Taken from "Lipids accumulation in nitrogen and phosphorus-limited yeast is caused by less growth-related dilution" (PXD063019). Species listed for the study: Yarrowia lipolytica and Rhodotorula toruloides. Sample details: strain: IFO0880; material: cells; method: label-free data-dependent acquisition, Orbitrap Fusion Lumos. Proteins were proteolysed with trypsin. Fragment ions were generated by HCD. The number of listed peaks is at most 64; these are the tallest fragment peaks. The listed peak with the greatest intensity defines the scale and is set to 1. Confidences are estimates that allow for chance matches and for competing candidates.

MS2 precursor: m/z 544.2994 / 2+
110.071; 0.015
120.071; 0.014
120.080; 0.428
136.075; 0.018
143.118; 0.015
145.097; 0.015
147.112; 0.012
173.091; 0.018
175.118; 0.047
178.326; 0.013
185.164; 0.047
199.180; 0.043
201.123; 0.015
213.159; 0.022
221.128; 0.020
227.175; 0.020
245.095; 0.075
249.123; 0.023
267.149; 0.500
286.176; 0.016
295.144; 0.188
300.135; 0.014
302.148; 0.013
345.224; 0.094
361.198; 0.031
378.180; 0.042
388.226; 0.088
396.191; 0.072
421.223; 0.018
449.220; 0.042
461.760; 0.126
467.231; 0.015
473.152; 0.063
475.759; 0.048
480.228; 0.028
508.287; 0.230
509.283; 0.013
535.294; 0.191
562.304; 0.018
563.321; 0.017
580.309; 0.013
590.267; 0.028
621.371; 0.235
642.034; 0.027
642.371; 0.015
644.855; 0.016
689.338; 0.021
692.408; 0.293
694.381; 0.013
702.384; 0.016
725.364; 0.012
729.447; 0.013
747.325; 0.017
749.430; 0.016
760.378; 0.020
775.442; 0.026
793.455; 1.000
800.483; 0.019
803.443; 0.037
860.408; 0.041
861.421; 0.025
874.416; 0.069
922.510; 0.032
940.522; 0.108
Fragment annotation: {"imm F": 120.080, "imm Y": 136.075, "internal-TA-CO": 145.097, "internal-TA": 173.091, "y(1)": 175.118, "internal-FT-CO": 221.128, "internal-FT": 249.123, "a(2)": 267.149, "internal-TAL": 286.176, "b(2)": 295.144, "y(3)": 345.224, "b(3)-H2O": 378.180, "y(7)-H2O^2": 388.226, "b(3)": 396.191, "b(4)-H2O": 449.220, "y(8)-H2O^2": 461.760, "b(4)": 467.231, "y(4)": 508.287, "prec-H2O^2": 535.294, "b(5)-H2O": 562.304, "b(5)": 580.309, "y(5)": 621.371, "y(6)": 692.408, "b(6)-H2O": 725.364, "y(7)-H2O": 775.442, "y(7)": 793.455, "y(8)-H2O": 922.510, "y(8)": 940.522}
Plausible peptides:
1) FFTALYGIR, 0.99
Mods: none | Precursor error: -1.8 ppm | Intensity explained: 81% | Bonds covered: 7 of 8 | Precursor neutral mass: 1086.584 Da | Residues whose order the peaks leave open: G7-I8